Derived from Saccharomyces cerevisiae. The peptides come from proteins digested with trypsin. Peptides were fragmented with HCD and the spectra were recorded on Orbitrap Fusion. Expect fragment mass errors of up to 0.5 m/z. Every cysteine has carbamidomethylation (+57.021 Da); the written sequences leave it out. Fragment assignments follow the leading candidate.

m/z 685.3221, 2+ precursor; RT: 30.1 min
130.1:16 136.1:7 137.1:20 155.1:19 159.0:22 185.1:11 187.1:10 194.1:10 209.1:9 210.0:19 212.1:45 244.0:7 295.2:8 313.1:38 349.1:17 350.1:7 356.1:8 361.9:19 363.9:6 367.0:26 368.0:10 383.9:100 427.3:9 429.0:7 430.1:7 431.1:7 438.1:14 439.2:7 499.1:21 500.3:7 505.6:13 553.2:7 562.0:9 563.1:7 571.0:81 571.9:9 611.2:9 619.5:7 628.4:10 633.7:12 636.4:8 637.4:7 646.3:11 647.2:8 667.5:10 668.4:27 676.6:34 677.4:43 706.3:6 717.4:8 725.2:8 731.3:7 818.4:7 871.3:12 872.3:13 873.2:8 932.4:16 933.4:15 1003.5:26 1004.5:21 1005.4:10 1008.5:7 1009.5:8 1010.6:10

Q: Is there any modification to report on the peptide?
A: Yes. Modification entry: a heavy SILAC label on K12.

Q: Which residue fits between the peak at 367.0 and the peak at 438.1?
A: Difference 71.1, in line with alanine (A) (residue mass 71.0).

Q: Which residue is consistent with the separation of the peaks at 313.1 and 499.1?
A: The separation is 186.0, consistent with tryptophan (W) at residue mass 186.1.

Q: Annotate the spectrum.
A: 155.1 -> y1 +K[+8.0142]; 212.1 -> y2 +G; 313.1 -> y3 +T; 499.1 -> y4 +W; 646.3 -> y5 +F; 717.4 -> y6 +A; 818.4 -> y7 +T; 932.4 -> y8 +N; 1003.5 -> y9 +A; 571.0 -> y10(2+) +H; 367.0 -> b3 +NDH; 438.1 -> b4 +A; 871.3 -> b8; 137.1 -> y1-H2O; 194.1 -> y2-H2O; 295.2 -> y3-H2O; 349.1 -> b3-H2O; 706.3 -> b7-H2O; 628.4 -> y11(2+) or y5-H2O; 676.6 -> parent-H2O(2+); 159.0 -> immonium W; 500.3 -> y4 M+1; 1004.5 -> y9 M+1

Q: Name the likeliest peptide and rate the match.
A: NDHANTAFWTGK[+8.0142] - 99%